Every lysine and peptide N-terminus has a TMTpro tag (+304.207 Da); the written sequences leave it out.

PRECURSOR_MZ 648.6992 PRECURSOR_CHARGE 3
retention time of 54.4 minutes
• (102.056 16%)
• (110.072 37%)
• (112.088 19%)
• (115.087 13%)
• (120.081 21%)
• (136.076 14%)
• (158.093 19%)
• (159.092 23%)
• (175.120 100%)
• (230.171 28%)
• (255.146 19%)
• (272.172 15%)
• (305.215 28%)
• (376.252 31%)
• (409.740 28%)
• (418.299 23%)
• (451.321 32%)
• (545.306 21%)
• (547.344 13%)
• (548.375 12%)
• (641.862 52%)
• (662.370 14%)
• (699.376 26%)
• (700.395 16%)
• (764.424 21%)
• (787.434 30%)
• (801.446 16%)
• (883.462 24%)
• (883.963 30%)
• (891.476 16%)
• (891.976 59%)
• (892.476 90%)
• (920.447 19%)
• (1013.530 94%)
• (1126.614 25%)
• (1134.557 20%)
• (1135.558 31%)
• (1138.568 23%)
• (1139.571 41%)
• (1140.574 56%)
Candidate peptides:
* IEDRIPELEQLER | 99%
Modified residues: only the fixed ones
Calculated mass: 1943.0648 Da
Precursor mass error: +5.6 ppm
Backbone bonds with an ion: 9 of 12
Protein's organism: Mus musculus
Measured neutral mass: 1943.076 Da
Order not fixed by the main ion series: P6-E7, L8-E9, L11-E12
Ion assignments: 102.056 [imm(E)], 112.088 [imm(R-17)], 158.093 [y1-17], 175.120 [y1], 305.215 [whole tag], 409.740 [b4^2], 418.299 [b1], 545.306 [y4], 547.344 [b2], 641.862 [y10^2], 662.370 [b3], 699.376 [y11^2], 700.395 [b9^2], 764.424 [b10^2], 787.434 [y6], 801.446 [b4-17], 1013.530 [y8], 1126.614 [y9]

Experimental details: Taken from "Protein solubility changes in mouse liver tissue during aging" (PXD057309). Sample organism: Mus musculus. Conditions of this sample: run type: fraction series; material: liver; fraction: 22. enzyme=trypsin. Measured on Orbitrap Exploris 480 (HCD).